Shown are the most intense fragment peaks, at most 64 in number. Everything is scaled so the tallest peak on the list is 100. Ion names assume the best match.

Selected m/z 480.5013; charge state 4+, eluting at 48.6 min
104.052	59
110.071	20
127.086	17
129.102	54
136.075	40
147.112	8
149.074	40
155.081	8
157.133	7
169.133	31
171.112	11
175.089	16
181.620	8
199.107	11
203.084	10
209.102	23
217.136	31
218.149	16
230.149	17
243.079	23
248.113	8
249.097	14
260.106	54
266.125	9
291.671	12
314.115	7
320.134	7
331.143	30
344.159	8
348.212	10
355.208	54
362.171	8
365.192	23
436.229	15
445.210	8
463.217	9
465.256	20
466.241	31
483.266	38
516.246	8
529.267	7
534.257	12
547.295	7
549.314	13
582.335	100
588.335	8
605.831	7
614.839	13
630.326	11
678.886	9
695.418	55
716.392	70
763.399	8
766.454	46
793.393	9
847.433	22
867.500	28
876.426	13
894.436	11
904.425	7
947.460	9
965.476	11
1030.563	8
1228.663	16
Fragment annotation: 147.112 [y1 +K], 218.149 [y2 +A], 355.208 [y3 +H], 483.266 [y4 +Q], 582.335 [y5 +V], 291.671 [y5^2], 695.418 [y6 +I], 348.212 [y6^2], 766.454 [y7 +A], 867.500 [y8 +T], 1030.563 [y9 +Y], 1228.663 [y11 +PT], 614.839 [y11^2], 678.886 [y12^2 +K], 260.106 [b2 +MQ], 331.143 [b3 +A], 129.102 [y1-H2O], 465.256 [y4-H2O], 466.241 [y4-NH3], 605.831 [y11-H2O^2], 243.079 [b2-NH3], 314.115 [b3-NH3], 171.112 [internal-PT-CO], 175.089 [internal-AM-CO], 199.107 [internal-PT], 203.084 [internal-AM], 209.102 [internal-HA], 230.149 [internal-TK], 266.125 [internal-QH], 344.159 [internal-PTY-H2O], 362.171 [internal-PTY], 365.192 [internal-VQH], 436.229 [internal-VQHA], 463.217 [internal-PTYT], 534.257 [internal-PTYTA], 104.052 [imm M], 110.071 [imm H], 136.075 [imm Y]
Match: MQAMTKPTYTAIVQHAK 0.99
PTMs: none | Monoisotopic mass: 1917.9805 Da | Error: -2.3 ppm | Order not shown by the fragments: M1-Q2, M4-T5, P7-T8

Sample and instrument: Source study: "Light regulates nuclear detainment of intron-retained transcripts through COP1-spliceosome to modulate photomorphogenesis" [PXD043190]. Organism(s): Arabidopsis thaliana. Conditions of this sample: genotype: DCS3 overexpression (HA tag); treatment: immunoprecipitation bait DCS3 (HA tag). The protease here was trypsin. Mass spectrometer Orbitrap Fusion, fragmentation HCD.